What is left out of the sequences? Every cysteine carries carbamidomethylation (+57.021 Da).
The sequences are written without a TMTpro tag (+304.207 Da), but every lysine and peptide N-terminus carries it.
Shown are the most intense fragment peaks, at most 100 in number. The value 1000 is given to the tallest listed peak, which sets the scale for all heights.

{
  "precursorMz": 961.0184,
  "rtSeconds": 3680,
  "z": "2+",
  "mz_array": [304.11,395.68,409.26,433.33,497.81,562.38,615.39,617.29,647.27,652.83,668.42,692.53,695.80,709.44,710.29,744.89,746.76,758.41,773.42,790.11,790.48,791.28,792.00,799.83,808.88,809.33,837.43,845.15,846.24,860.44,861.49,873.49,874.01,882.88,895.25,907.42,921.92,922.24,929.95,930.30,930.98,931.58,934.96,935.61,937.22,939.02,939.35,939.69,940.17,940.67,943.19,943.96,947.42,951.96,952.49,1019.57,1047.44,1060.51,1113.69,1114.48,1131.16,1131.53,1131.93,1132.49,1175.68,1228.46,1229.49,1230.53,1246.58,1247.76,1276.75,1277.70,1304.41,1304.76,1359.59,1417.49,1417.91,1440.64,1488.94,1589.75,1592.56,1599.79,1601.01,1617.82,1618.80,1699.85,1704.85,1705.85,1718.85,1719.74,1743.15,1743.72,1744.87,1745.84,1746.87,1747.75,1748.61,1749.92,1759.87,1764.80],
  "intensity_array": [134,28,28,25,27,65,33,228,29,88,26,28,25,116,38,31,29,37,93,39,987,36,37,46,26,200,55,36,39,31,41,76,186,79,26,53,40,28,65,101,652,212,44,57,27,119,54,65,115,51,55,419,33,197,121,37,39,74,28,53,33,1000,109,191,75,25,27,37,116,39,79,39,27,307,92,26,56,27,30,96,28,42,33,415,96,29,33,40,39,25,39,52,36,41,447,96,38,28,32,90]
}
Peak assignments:
m/z 304.11: y2
m/z 617.29: y5
m/z 1060.51: y9
m/z 1131.53: y10
m/z 1246.58: y11
m/z 1359.59: y12
m/z 758.41: y13(2+)
m/z 562.38: b2
m/z 790.48: b4
m/z 861.49: b5
m/z 1175.68: b8
m/z 1304.76: b9
m/z 652.83: b9(2+)
m/z 709.44: b10(2+)
m/z 1488.94: b11
m/z 1617.82: b12
m/z 809.33: b12(2+)
m/z 1746.87: b13
m/z 874.01: b13(2+)
m/z 1114.48: y10-NH3
m/z 1228.46: y11-H2O
m/z 1229.49: y11-NH3
m/z 773.42: b4-NH3
m/z 931.58: b6-NH3
m/z 1599.79: b12-H2O
m/z 1019.57: a7
m/z 1589.75: a12
m/z 1718.85: a13
m/z 951.96: prec-H2O(2+)
m/z 791.28: b4 iso1
m/z 1247.76: y11 iso1
m/z 1618.80: b12 iso1
m/z 1747.75: b13 iso1
Candidate sequences:
* TRIDASVQELAEER: 0.99
Molecular formula: C74[13C]7H138N22[15N]2O29
Calculated monoisotopic mass: 1920.0237 Da
Mass error: -0.8 ppm
Explained intensity: 58%
Cleavages seen: 11 of 13
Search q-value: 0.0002
Source protein: Malate dehydrogenase (mdh, A0A291QDZ5)
Order not shown by the fragments: S6-Q8

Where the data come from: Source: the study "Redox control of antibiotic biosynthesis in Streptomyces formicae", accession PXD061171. Organism: Streptomyces formicae. Experimental condition: material: whole-cell biomass; medium: SFM agar; time: 5 days growth. The proteins had been digested by trypsin. The peptide ions were fragmented by CID; the mass spectrometer was Orbitrap Eclipse. Fragments were measured at unit resolution, so match them within 0.5 m/z.